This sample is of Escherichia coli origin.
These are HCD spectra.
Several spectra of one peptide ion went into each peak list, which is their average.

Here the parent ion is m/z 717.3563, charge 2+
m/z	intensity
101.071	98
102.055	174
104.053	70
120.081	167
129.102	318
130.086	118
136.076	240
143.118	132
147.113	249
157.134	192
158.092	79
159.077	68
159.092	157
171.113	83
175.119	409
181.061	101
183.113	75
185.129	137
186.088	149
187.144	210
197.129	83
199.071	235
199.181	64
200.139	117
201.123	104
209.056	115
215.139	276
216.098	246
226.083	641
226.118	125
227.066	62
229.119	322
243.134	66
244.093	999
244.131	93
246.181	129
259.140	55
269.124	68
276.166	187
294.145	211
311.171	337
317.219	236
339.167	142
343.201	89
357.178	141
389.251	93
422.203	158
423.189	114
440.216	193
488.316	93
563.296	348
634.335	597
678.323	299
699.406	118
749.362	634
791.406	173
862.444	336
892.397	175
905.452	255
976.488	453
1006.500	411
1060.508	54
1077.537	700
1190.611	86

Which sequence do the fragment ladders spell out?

The precursor is at m/z 717.3563, its charge is 2+, and its neutral mass is 1432.698 Da.

y fragments, read from the C-terminus, starting with one water and one proton (19.018):
y1 175.119: +156.101 = R
y2 276.166: +101.047 = T
y3 389.251: +113.085 = L/I
y(n) 563.296: +174.045 = a gap (could be A + C, or S + S, in either order)
y(n) 634.335: +71.039 = A
y(n) 749.362: +115.027 = D
y(n) 862.444: +113.082 = L/I
y(n) 976.488: +114.044 = N
y(n) 1077.537: +101.049 = T
y(n) 1190.611: +113.074 = L/I
From: last y ion; to: whole peptide (MH+); difference: 243.09 = a gap (could be D + Q, or E + N, or G + W, in either order)

b series, N-terminal residue first, counted from a proton (1.007):
b2 244.093: +243.086 = a gap (could be D + Q, or E + N, or G + W, in either order)
b3 357.178: +113.085 = L/I

The steps fix {243.086}LTNLDA{174.045}LTR, where a mass stands for residues that they leave open. L = Leu or Ile.

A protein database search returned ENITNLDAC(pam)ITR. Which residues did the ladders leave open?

243.086: EN, 243.086 by calculation
174.045: C(pam), 174.046 by calculation
The whole peptide comes to 1432.698 Da, against 1432.698 measured.

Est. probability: 99%
Peak annotations:
175.12,y1
276.17,y2
389.25,y3
563.30,y4
634.34,y5
749.36,y6
862.44,y7
976.49,y8
1077.54,y9
1190.61,y10
244.09,b2
357.18,b3
158.09,y1-NH3
259.14,y2-NH3
1060.51,y9-NH3
226.08,b2-H2O
227.07,b2-NH3
339.17,b3-H2O
440.22,b4-H2O
102.06,a1
216.10,a2
187.14,int. IT-CO
197.13,int. IT-H2O
201.12,int. LD-CO
215.14,int. IT
229.12,int. LD